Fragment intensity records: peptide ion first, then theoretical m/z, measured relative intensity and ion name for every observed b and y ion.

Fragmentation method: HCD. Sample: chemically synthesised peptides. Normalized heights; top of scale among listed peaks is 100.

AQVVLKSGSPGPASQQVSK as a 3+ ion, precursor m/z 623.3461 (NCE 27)
147.11 6 y1
200.10 70 b2
234.14 5 y2
299.17 26 b3
422.73 35 y8^2
499.77 49 y10^2
676.36 15 y6
679.36 13 y14^2
735.90 32 y15^2
747.40 11 y7
785.43 74 y16^2
834.97 100 y17^2
844.45 15 y8
870.50 15 b9
901.47 18 y9
998.53 17 y10
1024.58 12 b11

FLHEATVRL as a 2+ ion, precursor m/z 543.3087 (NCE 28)
132.10 3 y1
261.16 3 b2
288.20 2 y2
398.22 15 b3
413.23 100 y7^2
469.77 10 y8^2
477.76 9 b8^2
488.32 3 y4
527.26 5 b4
559.36 18 y5
598.30 3 b5
688.40 31 y6
825.46 20 y7

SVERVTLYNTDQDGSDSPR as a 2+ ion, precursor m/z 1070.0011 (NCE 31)
175.12 8 y1
272.17 9 y2
359.20 100 y3
472.25 4 b4
618.28 88 y6
785.45 3 b7
861.37 54 y8
912.43 23 y16^2
948.51 5 b8
976.40 3 y9
1077.44 3 y10
1278.63 44 b11
1521.72 31 b13
1780.80 5 b16

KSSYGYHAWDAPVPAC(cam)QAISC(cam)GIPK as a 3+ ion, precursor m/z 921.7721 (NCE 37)
147.11 18 y1
216.13 4 b2
244.17 100 y2
412.19 13 b7^2
414.27 6 y4
447.71 7 b8^2
540.75 5 b9^2
574.30 11 y5
598.26 29 b10^2
633.78 14 b11^2
651.32 8 y12^2
661.33 23 y6
682.31 13 b12^2
686.31 11 b6
774.42 11 y7
823.37 14 b7
845.45 15 y8
894.41 24 b8
973.51 7 y9
1080.49 8 b9
1133.54 10 y10
1195.52 13 b10
1204.58 4 y11
1266.55 18 b11
1301.63 18 y12
1363.61 5 b12
1462.68 9 b13
1497.76 4 y14

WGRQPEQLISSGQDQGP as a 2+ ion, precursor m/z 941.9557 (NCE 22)
173.09 6 y2
301.15 14 y3
416.18 7 y4
528.27 11 b4
601.26 16 y6
688.29 12 y7
734.37 9 b13^2
754.36 11 b6
775.32 77 y8
791.88 28 b14^2
855.91 38 b15^2
882.42 12 b7
884.42 47 b16^2
888.41 12 y9
995.51 24 b8
1001.49 8 y10
1108.59 100 b9
1195.62 19 b10
1282.65 10 b11
1467.73 13 b13
1582.76 19 b14

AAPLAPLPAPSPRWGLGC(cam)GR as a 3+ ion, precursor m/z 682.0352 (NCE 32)
143.08 1 b2
175.12 2 y1
240.13 6 b3
353.22 8 b4
424.26 6 b5
621.81 5 y11^2
657.33 3 y12^2
705.86 26 y13^2
762.40 5 y14^2
805.38 2 y7
810.92 100 y15^2
846.44 33 y16^2
902.99 7 y17^2
951.51 4 y18^2

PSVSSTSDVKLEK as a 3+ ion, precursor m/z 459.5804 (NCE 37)
147.11 100 y1
185.09 77 b2
276.16 28 y2
284.16 20 b3
308.71 17 y5^2
371.19 17 b4
389.24 64 y3
409.73 9 y7^2
458.22 11 b5
460.26 13 y8^2
503.77 13 y9^2
517.33 61 y4
547.29 18 y10^2
616.40 34 y5
731.43 24 y6
761.33 10 b8
818.46 49 y7
919.51 21 y8
1006.54 19 y9
1093.57 27 y10

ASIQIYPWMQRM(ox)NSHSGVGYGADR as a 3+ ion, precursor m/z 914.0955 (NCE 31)
175.12 35 y1
272.16 13 b3
400.22 43 b4
513.30 16 b5
676.37 10 b6
761.84 10 y14^2
794.38 15 y8
881.41 17 y9
984.43 9 y17^2
1032.96 100 y18^2
1105.50 9 y11
1114.49 68 y19^2
1171.03 32 y20^2
1235.06 11 y21^2

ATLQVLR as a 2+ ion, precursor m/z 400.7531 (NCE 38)
173.09 21 b2
175.12 92 y1
288.20 24 y2
387.27 59 y3
515.33 100 y4
628.41 73 y5
729.46 9 y6

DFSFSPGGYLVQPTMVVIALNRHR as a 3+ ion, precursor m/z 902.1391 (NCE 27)
175.12 3 y1
263.10 8 b2
350.13 11 b3
497.20 2 b4
584.24 7 b5
703.91 5 y12^2
767.94 8 y13^2
817.47 18 y14^2
874.01 17 y15^2
955.54 8 y16^2
984.05 8 y17^2
1012.56 11 y18^2
1061.09 100 y19^2
1104.61 26 y20^2
1178.14 5 y21^2

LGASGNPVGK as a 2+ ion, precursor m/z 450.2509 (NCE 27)
147.11 22 y1
171.11 71 b2
204.13 22 y2
242.15 21 b3
329.18 7 b4
365.20 20 y8^2
386.20 3 b5
400.26 19 y4
500.25 9 b6
571.32 29 y6
658.35 58 y7
696.37 4 b8
729.39 53 y8
786.41 100 y9

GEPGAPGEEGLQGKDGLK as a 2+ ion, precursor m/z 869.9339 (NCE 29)
147.11 2 y1
187.07 2 b2
260.20 1 y2
284.12 3 b3
317.22 6 y3
341.15 3 b4
412.18 17 b5
432.25 3 y4
509.24 3 b6
522.79 1 y10^2
560.34 1 y5
566.26 1 b7
587.31 1 y11^2
615.82 1 y12^2
617.36 6 y6
664.35 56 y13^2
695.30 1 b8
699.86 8 y14^2
728.38 4 y15^2
745.42 3 y7
776.90 100 y16^2
796.88 1 b17^2
824.34 1 b9
841.42 1 y17^2
858.50 1 y8
915.53 7 y9
994.45 1 b11
1044.57 5 y10
1173.61 1 y11
1230.63 4 y12
1327.69 42 y13
1398.72 1 y14
1422.65 1 b15
1455.74 3 y15
1552.80 2 y16

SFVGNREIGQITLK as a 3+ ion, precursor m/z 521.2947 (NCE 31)
147.11 12 y1
235.11 24 b2
260.20 7 y2
334.18 1 b3
361.24 6 y3
474.33 1 y4
586.34 4 y10^2
601.32 1 b11^2
614.85 60 y11^2
651.84 1 b12^2
659.41 5 y6
664.39 100 y12^2
737.92 4 y13^2
772.49 1 y7